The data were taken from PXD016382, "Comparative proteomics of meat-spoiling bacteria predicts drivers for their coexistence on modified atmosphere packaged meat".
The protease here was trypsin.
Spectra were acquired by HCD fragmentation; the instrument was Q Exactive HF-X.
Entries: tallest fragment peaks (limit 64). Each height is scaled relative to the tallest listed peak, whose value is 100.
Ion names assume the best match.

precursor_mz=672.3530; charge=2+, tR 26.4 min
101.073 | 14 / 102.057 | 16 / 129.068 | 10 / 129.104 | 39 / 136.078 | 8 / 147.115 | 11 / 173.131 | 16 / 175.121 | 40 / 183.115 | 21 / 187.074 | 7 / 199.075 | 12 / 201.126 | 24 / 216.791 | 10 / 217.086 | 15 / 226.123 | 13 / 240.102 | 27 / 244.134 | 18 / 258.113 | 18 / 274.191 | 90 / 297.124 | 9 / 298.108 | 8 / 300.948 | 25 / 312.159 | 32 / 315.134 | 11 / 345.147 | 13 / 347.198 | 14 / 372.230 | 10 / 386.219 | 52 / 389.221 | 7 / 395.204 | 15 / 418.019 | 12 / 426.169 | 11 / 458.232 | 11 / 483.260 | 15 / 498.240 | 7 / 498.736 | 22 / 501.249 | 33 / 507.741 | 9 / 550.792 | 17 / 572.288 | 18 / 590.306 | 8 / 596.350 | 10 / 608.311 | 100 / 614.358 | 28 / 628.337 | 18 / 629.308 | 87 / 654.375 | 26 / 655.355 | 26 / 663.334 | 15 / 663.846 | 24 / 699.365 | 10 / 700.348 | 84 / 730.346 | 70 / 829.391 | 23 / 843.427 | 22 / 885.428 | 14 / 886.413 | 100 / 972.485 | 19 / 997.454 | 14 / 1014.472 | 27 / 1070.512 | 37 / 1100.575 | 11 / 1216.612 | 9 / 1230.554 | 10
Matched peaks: 175.121 -> y1 +R | 274.191 -> y2 +V | 389.221 -> y3 +D | 730.346 -> y6 +PED | 843.427 -> y7 +L | 972.485 -> y8 +E | 1100.575 -> y9 +K | 550.792 -> y9(2+) | 608.311 -> y10(2+) +D | 244.134 -> b2 +KD | 372.230 -> b3 +K | 614.358 -> b5 +EL | 1070.512 -> b9 | 226.123 -> b2-H2O | 483.260 -> b4-H2O | 596.350 -> b5-H2O | 347.198 -> b6-H2O(2+) | 663.846 -> p-NH3(2+) | 102.057 -> Imm-E
Matches:
#1 KDKELPEDDVR, probability 0.99
Mods: none | Molecular formula: C56H94N16O22 | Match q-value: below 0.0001 | Measured neutral mass: 1342.691 Da
Probable co-eluting peptide: LSEQGEAGANGGPR [z=2] - 201.126 -> b2 | 386.219 -> y4 | 458.232 -> b4 | 699.365 -> y8 | 885.428 -> y10